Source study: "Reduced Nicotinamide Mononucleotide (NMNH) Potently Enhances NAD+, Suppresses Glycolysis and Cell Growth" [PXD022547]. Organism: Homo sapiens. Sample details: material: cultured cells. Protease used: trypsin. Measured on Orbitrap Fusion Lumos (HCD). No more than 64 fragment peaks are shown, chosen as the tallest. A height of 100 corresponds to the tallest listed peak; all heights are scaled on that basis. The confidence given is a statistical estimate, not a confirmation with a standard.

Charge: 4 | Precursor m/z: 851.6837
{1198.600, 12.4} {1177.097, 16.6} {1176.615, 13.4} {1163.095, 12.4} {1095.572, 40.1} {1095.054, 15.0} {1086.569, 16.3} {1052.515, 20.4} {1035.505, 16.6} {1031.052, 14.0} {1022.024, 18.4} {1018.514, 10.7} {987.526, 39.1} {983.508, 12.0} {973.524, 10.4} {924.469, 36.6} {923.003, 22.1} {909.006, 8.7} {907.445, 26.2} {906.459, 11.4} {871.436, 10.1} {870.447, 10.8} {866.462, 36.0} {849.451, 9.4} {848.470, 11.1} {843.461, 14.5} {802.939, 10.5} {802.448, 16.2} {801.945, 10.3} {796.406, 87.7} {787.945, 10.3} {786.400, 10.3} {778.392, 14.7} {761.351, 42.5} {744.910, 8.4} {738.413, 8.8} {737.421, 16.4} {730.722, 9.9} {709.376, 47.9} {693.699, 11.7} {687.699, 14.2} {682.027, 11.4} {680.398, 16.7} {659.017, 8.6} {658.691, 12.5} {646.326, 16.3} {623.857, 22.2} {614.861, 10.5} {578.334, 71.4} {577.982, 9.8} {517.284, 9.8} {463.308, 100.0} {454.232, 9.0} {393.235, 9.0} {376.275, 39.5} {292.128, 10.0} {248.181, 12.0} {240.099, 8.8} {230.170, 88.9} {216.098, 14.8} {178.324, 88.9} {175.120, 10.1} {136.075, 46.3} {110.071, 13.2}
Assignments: 376.275 [y1], 463.308 [y2], 578.334 [y3], 709.376 [y4], 796.406 [y5], 924.469 [y6], 1052.515 [y7], 623.857 [b7^2+], 680.398 [b8^2+], 737.421 [b9^2+], 801.945 [b10^2+], 866.462 [b11^2+], 577.982 [b11^3+], 923.003 [b12^2+], 987.526 [b13^2+], 658.691 [b13^3+], 1031.052 [b14^2+], 687.699 [b14^3+], 1176.615 [b16^2+], 778.392 [y5-H2O], 906.459 [y6-H2O], 907.445 [y6-NH3], 1035.505 [y7-NH3], 871.436 [b6-H2O], 1022.024 [b14-H2O^2+], 1086.569 [b15-NH3^2+], 216.098 [internal-SQ], 292.128 [internal-QY], 136.075 [Imm-Y], 230.170 [tag ion], 802.448 [b10^2+ M+1]
Best candidate: TGEEDK[TMT6plex]K[TMT6plex]INEELESQYQQSMDSK[TMT6plex], 0.99
PTMs: a TMT 6/10/11-plex tag on K6, a TMT 6/10/11-plex tag on K7 and a TMT 6/10/11-plex tag on K23
Molecular formula: C135[13C]12H238N33[15N]3O53S
Error: -0.4 ppm
Bond coverage: 15 of 22
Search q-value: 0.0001
Protein match: Small acidic protein (SMAP, O00193)
Location: 69-91
Protein's organism: Homo sapiens
Observed mass: 3402.706 Da
Residues the ladder does not order: T1-K7, Q15-Y16